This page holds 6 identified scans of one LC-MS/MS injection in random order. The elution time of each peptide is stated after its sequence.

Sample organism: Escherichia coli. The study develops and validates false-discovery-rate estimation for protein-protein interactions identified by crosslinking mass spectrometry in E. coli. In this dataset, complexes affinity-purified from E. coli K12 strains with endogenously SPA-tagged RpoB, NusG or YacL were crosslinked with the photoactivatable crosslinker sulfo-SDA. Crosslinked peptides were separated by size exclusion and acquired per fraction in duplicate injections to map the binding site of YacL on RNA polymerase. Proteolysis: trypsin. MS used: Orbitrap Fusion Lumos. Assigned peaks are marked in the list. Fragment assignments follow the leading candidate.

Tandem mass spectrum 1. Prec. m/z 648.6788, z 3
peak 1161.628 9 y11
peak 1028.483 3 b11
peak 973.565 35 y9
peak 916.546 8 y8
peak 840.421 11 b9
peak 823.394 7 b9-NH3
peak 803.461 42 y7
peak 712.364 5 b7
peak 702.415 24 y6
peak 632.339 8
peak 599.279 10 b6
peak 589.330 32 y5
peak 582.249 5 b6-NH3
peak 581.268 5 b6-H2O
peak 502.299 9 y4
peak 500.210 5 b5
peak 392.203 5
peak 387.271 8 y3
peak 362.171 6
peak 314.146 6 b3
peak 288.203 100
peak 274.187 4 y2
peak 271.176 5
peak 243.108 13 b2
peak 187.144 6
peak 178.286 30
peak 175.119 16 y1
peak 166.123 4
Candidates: {"NQAADVLAGMGLTISDLVR": "99%"}
RT: 83.8 min

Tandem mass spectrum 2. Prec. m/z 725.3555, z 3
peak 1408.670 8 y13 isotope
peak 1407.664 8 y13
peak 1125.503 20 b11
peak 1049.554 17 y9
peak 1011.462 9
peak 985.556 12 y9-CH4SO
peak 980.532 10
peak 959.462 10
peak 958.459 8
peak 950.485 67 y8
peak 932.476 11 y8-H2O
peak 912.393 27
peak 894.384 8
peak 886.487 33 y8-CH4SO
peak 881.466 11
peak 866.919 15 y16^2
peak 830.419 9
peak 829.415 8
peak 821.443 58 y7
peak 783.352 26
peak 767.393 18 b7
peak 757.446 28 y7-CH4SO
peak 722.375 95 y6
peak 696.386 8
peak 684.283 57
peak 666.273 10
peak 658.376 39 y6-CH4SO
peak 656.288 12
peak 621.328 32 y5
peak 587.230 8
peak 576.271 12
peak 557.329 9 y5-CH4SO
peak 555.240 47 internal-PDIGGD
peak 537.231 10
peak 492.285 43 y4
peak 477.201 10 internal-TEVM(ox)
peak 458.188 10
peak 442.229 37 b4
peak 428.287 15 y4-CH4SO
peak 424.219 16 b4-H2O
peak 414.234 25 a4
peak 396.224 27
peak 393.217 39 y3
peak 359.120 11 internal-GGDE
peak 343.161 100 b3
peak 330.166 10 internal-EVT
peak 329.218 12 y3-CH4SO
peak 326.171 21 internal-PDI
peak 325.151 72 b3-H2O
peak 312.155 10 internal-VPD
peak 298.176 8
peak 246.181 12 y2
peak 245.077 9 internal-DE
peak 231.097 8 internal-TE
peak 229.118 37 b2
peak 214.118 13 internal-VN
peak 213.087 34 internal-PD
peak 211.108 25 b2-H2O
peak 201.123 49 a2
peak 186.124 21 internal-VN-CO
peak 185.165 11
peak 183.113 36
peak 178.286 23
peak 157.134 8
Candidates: {"EVNVPDIGGDEVEVTEVM(ox)VK": "99%"}
RT: 53.5 min

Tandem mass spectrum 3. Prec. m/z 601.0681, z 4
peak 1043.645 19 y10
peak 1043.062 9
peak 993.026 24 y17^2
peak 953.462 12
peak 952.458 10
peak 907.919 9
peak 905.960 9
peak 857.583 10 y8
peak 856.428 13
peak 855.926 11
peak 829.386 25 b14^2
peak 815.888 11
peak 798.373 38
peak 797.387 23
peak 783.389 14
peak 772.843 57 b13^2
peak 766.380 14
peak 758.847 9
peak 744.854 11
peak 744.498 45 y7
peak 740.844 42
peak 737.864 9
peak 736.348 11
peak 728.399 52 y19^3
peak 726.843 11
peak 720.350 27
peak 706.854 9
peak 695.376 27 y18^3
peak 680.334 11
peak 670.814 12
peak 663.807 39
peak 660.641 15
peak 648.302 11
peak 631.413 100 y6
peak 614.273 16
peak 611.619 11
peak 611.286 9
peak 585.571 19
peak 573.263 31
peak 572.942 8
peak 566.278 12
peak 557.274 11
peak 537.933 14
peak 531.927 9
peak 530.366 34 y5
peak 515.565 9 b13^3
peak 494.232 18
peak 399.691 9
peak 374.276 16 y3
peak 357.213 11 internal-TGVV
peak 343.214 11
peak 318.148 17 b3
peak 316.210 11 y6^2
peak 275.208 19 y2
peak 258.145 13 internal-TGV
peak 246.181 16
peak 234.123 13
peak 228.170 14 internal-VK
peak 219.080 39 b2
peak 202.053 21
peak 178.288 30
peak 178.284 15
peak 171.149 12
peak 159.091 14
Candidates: {"AM(ox)VVDQFREHEGEIITGVVKK": "99%"}
RT: 33.2 min

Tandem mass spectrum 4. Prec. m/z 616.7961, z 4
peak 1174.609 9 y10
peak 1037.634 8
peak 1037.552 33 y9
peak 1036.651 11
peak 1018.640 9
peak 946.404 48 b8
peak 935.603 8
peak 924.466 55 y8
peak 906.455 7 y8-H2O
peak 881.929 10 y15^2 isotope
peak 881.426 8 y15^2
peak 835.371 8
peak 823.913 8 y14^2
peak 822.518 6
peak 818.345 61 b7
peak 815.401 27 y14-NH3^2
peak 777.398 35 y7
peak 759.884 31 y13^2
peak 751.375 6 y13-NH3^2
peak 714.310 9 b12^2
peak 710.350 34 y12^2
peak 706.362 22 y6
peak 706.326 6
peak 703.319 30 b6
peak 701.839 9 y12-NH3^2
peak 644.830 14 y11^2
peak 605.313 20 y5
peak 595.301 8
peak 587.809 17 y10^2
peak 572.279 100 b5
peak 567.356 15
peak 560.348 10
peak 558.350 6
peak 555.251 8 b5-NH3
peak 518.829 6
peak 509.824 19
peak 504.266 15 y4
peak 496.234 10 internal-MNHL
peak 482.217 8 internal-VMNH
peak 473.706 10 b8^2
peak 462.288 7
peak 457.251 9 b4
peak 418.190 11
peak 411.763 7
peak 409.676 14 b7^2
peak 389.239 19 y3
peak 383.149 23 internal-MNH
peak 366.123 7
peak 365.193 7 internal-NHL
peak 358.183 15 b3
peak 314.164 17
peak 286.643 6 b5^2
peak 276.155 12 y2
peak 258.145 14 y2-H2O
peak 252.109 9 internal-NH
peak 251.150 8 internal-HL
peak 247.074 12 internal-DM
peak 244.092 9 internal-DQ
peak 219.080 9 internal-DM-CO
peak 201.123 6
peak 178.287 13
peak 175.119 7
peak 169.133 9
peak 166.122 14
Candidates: {"SNRVDMDQVMNHLFATTDLEK": "99%"}
RT: 54.3 min

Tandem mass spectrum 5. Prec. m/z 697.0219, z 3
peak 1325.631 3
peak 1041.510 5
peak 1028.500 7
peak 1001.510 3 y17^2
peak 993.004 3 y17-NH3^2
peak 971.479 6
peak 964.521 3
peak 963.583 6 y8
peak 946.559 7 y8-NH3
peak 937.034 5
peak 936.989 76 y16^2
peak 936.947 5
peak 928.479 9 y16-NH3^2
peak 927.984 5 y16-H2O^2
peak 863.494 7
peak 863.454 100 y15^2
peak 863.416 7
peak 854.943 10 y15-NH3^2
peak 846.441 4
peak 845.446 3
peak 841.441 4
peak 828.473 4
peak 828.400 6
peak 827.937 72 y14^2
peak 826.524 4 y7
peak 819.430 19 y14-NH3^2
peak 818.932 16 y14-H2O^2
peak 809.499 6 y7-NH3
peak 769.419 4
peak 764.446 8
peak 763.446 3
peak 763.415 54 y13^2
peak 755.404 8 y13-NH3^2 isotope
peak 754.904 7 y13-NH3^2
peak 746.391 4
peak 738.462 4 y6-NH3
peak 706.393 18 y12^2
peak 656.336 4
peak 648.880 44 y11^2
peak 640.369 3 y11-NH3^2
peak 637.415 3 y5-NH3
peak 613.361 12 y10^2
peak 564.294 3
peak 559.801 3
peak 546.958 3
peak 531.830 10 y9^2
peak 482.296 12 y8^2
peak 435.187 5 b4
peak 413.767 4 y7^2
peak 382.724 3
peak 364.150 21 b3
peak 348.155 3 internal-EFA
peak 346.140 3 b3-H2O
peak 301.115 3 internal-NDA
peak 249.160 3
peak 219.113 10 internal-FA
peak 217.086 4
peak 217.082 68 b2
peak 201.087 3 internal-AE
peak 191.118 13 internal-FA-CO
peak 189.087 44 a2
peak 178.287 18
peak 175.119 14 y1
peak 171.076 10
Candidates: {"SEFAENDAYVHATPLIRR": "99%"}
RT: 28.2 min

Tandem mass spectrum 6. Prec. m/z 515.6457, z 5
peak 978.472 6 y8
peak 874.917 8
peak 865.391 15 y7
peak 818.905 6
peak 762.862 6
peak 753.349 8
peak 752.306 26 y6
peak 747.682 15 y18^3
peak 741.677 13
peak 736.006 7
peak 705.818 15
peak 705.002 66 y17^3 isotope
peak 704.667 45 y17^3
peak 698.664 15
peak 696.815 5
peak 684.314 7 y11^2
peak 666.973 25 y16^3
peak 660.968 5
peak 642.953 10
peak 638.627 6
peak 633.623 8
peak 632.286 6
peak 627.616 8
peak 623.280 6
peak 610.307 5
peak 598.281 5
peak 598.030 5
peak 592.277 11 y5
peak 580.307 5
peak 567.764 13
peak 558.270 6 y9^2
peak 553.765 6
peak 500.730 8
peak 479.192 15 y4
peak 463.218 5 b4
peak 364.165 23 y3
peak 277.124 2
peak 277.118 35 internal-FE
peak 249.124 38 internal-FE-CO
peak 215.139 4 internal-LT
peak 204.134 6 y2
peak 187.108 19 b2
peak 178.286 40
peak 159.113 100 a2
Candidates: {"SVFELTQQHHHDHLIC(cam)LDC(cam)GK": "99%"}
RT: 26.5 min